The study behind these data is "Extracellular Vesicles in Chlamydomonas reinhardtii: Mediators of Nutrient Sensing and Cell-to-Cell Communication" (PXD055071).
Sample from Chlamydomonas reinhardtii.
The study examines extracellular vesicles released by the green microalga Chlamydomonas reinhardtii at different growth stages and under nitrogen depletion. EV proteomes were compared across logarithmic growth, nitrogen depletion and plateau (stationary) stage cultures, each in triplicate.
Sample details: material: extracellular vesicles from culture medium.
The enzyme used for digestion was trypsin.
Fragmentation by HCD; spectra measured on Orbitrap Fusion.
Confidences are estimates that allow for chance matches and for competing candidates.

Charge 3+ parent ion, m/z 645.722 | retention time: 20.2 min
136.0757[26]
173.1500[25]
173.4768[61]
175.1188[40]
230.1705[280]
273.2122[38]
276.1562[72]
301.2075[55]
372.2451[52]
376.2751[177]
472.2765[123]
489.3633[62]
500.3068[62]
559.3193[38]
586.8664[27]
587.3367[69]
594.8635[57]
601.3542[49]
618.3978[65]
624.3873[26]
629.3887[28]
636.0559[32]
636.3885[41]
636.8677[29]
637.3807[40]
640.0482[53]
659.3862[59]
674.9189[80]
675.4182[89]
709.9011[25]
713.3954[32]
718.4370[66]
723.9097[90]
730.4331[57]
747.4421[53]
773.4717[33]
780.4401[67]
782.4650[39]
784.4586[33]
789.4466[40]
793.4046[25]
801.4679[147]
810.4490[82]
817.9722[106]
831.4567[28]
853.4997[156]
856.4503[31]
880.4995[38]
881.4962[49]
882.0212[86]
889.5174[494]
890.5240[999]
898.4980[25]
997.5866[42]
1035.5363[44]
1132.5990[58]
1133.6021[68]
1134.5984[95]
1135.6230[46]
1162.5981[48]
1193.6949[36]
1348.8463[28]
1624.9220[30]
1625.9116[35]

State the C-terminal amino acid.
Residue: lysine (K).

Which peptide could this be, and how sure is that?
- [TMT6plex]-AAQSPFK[TMT6plex]EEIK[TMT6plex] 99%

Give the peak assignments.
y1 376.28
y2 489.36
y3 618.40
y4 747.44
y7 1348.85
y7²⁺ 674.92
y8²⁺ 718.44
y9²⁺ 782.47
y10²⁺ 817.97
b1 301.21
b2 372.25
b3 500.31
b4 587.34
b6 831.46
b7²⁺ 594.86
b8²⁺ 659.39
b9²⁺ 723.91
b10²⁺ 780.44
a1 273.21
precursor-NH3³⁺ 640.05
whole tag 230.17
y7²⁺ M+1 675.42

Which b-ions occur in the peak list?
b1, b2, b3, b4, b6, b7, b8, b9 and b10.

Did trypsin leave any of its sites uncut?
1, after K7.

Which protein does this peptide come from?
Uncharacterized protein (CHLRE_02g144100v5, A8J0T3), residues 36 to 46.